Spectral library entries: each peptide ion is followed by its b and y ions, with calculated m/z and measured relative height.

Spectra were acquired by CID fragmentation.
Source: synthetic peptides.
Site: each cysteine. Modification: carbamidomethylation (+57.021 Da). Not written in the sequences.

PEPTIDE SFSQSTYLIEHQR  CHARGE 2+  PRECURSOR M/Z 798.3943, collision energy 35
235.108 | 2% b2+ / 303.178 | 12% y2+ / 322.140 | 2% b3+ / 398.227 | 1% y6++ / 440.236 | 49% y3+ / 450.198 | 3% b4+ /
530.283 | 2% y8++ / 537.230 | 3% b5+ / 569.279 | 100% y4+ / 573.799 | 9% y9++ / 637.828 | 16% y10++ / 638.278 | 16% b6+ /
647.309 | 1% b11++ / 681.344 | 76% y11++ / 682.363 | 72% y5+ / 711.338 | 2% b12++ / 754.878 | 8% y12++ / 795.447 | 1% y6+ /
801.341 | 1% b7+ / 914.425 | 9% b8+ / 958.510 | 66% y7+ / 1027.510 | 9% b9+ / 1059.558 | 50% y8+ / 1146.590 | 59% y9+ /
1156.552 | 6% b10+ / 1274.649 | 8% y10+ / 1293.611 | 17% b11+ / 1361.681 | 11% y11+ / 1421.670 | 11% b12+ / 1508.749 | 1% y12+

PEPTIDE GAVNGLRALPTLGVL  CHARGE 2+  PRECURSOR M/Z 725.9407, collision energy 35
228.134 | 1% b3+ / 231.170 | 1% y2+ / 288.192 | 3% y3+ / 342.177 | 2% b4+ / 370.214 | 1% b8++ / 399.199 | 3% b5+ /
401.276 | 2% y4+ / 470.303 | 1% y9++ / 475.283 | 1% b10++ / 502.324 | 1% y5+ / 512.283 | 3% b6+ / 525.806 | 6% b11++ /
526.845 | 1% y10++ / 555.356 | 2% y11++ / 582.348 | 12% b12++ / 599.376 | 85% y6+ / 610.859 | 37% b13++ / 612.377 | 8% y12++ /
660.393 | 75% b14++ / 668.384 | 14% b7+ / 697.430 | 38% y14++ / 712.460 | 6% y7+ / 739.421 | 5% b8+ / 783.497 | 1% y8+ /
852.505 | 100% b9+ / 939.599 | 2% y9+ / 949.558 | 1% b10+ / 1050.605 | 5% b11+ / 1052.683 | 1% y10+ / 1109.704 | 2% y11+ /
1163.690 | 8% b12+ / 1220.711 | 4% b13+ / 1223.747 | 2% y12+ / 1319.779 | 1% b14+

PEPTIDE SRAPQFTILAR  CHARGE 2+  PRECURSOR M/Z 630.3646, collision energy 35
244.140 | 26% b2+ / 246.156 | 4% y2+ / 287.190 | 6% y5++ / 315.178 | 13% b3+ / 344.182 | 1% b6++ / 359.240 | 10% y3+ /
394.706 | 4% b7++ / 412.230 | 1% b4+ / 424.753 | 1% y7++ / 451.248 | 9% b8++ / 472.324 | 12% y4+ / 473.279 | 45% y8++ /
507.790 | 7% b9++ / 508.798 | 9% y9++ / 540.289 | 10% b5+ / 543.309 | 4% b10++ / 573.372 | 24% y5+ / 586.849 | 10% y10++ /
687.357 | 10% b6+ / 720.440 | 41% y6+ / 788.405 | 14% b7+ / 848.499 | 15% y7+ / 901.489 | 41% b8+ / 945.552 | 100% y8+ /
1014.573 | 28% b9+ / 1016.589 | 96% y9+ / 1085.610 | 62% b10+ / 1172.690 | 1% y10+

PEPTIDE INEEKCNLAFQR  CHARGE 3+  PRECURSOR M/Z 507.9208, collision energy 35
152.092 | 1% y2++ / 175.119 | 2% y1+ / 225.627 | 4% y3++ / 228.134 | 18% b2+ / 261.145 | 5% y4++ / 303.178 | 8% y2+ /
307.661 | 1% b5++ / 317.687 | 2% y5++ / 357.177 | 7% b3+ / 444.698 | 14% b7++ / 450.246 | 81% y3+ / 454.724 | 4% y7++ /
486.219 | 23% b4+ / 501.240 | 50% b8++ / 518.771 | 9% y8++ / 521.283 | 100% y4+ / 536.758 | 30% b9++ / 583.293 | 27% y9++ /
610.292 | 7% b10++ / 614.314 | 4% b5+ / 634.367 | 7% y5+ / 647.814 | 73% y10++ / 674.322 | 5% b11++ / 704.836 | 40% y11++ /
748.410 | 3% y6+ / 774.345 | 7% b6+ / 888.388 | 9% b7+ / 908.441 | 1% y7+ / 1001.472 | 2% b8+ / 1036.536 | 1% y8+ /
1072.509 | 2% b9+

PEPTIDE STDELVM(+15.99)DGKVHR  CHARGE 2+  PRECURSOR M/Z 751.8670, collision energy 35
304.114 | 6% b3+ / 312.178 | 27% y2+ / 356.198 | 1% y6++ / 411.246 | 26% y3+ / 429.716 | 6% y7++ / 433.157 | 14% b4+ /
479.250 | 7% y8++ / 535.792 | 20% y9++ / 539.341 | 9% y4+ / 546.241 | 18% b5+ / 596.282 | 100% b11++ / 596.363 | 100% y5+ /
600.314 | 55% y10++ / 645.309 | 29% b6+ / 657.827 | 22% y11++ / 664.811 | 2% b12++ / 708.351 | 9% y12++ / 711.390 | 70% y6+ /
792.344 | 8% b7+ / 858.425 | 64% y7+ / 907.371 | 17% b8+ / 957.493 | 45% y8+ / 964.393 | 3% b9+ / 1070.578 | 14% y9+ /
1092.488 | 10% b10+ / 1191.556 | 23% b11+ / 1199.620 | 2% y10+ / 1314.647 | 3% y11+ / 1328.615 | 29% b12+

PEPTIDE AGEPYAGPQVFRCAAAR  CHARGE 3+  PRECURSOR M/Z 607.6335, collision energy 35
175.119 | 1% y1+ / 246.156 | 1% y2+ / 258.108 | 4% b3+ / 274.634 | 1% y5++ / 317.193 | 1% y3+ / 352.685 | 1% y6++ /
355.161 | 1% b4+ / 388.230 | 1% y4+ / 426.219 | 1% y7++ / 475.753 | 1% y8++ / 518.225 | 2% b5+ / 539.782 | 1% y9++ /
548.261 | 1% y5+ / 588.309 | 7% y10++ / 589.262 | 12% b6+ / 616.819 | 25% y11++ / 637.320 | 1% b12++ / 646.283 | 2% b7+ /
652.338 | 12% y12++ / 717.335 | 1% b13++ / 733.870 | 9% y13++ / 752.854 | 1% b14++ / 782.396 | 100% y14++ / 788.372 | 1% b15++ /
823.891 | 1% b16++ / 846.917 | 1% y15++ / 851.430 | 1% y7+ / 871.394 | 1% b9+ / 875.428 | 2% y16++ / 950.499 | 1% y8+ /
970.463 | 1% b10+ / 1117.531 | 1% b11+

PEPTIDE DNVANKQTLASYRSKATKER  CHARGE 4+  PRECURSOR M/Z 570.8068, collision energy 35
175.119 | 2% y1+ / 202.119 | 1% y5+++ / 216.632 | 1% y3++ / 230.077 | 16% b2+ / 244.817 | 1% y6+++ / 267.156 | 1% y4++ /
273.828 | 1% y7+++ / 302.674 | 5% y5++ / 304.162 | 1% y2+ / 321.664 | 1% b6++ / 329.146 | 6% b3+ / 380.216 | 1% y9+++ /
400.183 | 2% b4+ / 409.226 | 2% y10+++ / 410.238 | 1% y7++ / 432.257 | 2% y3+ / 432.905 | 6% y11+++ / 436.217 | 4% b8++ /
470.600 | 10% y12+++ / 488.288 | 2% y8++ / 492.759 | 3% b9++ / 504.283 | 5% y13+++ / 528.278 | 2% b10++ / 533.304 | 9% y4+ /
546.969 | 49% y14+++ / 589.667 | 7% y15+++ / 604.341 | 5% y5+ / 613.336 | 21% y10++ / 627.682 | 16% y16+++ / 642.321 | 3% b6+ /
648.855 | 51% y11++ / 651.361 | 100% y17+++ / 653.325 | 4% b12++ / 659.689 | 5% b18+++ / 684.383 | 50% y18+++ / 702.703 | 7% b19+++ /
705.397 | 30% y12++ / 722.398 | 3% y19+++ / 731.376 | 1% b13++ / 732.436 | 1% y6+ / 755.920 | 18% y13++ / 770.379 | 3% b7+ /
774.892 | 1% b14++ / 819.950 | 7% y14++ / 838.939 | 4% b15++ / 871.427 | 5% b8+ / 874.458 | 1% b16++ / 883.997 | 2% y15++ /
941.019 | 1% y16++ / 976.537 | 1% y17++ / 984.511 | 1% b9+ / 1053.551 | 1% b19++ / 1055.548 | 1% b10+ / 1142.580 | 1% b11+

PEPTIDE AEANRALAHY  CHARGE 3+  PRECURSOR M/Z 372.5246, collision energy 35
160.074 | 1% y2++ / 182.081 | 1% y1+ / 195.592 | 1% y3++ / 201.087 | 13% b2+ / 252.134 | 1% y4++ / 272.124 | 1% b3+ /
287.653 | 1% y5++ / 307.156 | 1% b6++ / 319.140 | 1% y2+ / 363.698 | 1% b7++ / 365.703 | 1% y6++ / 386.167 | 1% b4+ /
390.177 | 2% y3+ / 399.217 | 1% b8++ / 422.725 | 5% y7++ / 458.243 | 100% y8++ / 467.746 | 3% b9++ / 503.261 | 1% y4+ /
522.765 | 15% y9++ / 542.268 | 1% b5+ / 574.298 | 1% y5+ / 613.305 | 1% b6+ / 726.389 | 1% b7+ / 730.399 | 1% y6+ /
797.426 | 1% b8+ / 844.442 | 1% y7+

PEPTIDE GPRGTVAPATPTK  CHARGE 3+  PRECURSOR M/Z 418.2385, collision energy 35
147.113 | 1% y1+ / 155.081 | 1% b2+ / 156.095 | 1% b3++ / 173.110 | 1% y3++ / 223.634 | 1% y4++ / 235.130 | 1% b5++ /
248.160 | 1% y2+ / 259.153 | 1% y5++ / 284.664 | 2% b6++ / 307.679 | 100% y6++ / 311.183 | 51% b3+ / 320.182 | 56% b7++ /
343.198 | 19% y7++ / 345.213 | 2% y3+ / 368.204 | 1% b4+ / 368.709 | 9% b8++ / 392.732 | 2% y8++ / 404.227 | 6% b9++ /
443.256 | 1% y9++ / 446.261 | 4% y4+ / 454.751 | 2% b10++ / 469.252 | 1% b5+ / 503.277 | 1% b11++ / 517.298 | 5% y5+ /
553.801 | 1% b12++ / 568.320 | 11% b6+ / 598.343 | 1% y12++ / 614.351 | 73% y6+ / 639.357 | 51% b7+ / 685.388 | 2% y7+ /
784.456 | 1% y8+ / 807.447 | 1% b9+ / 942.525 | 1% y10+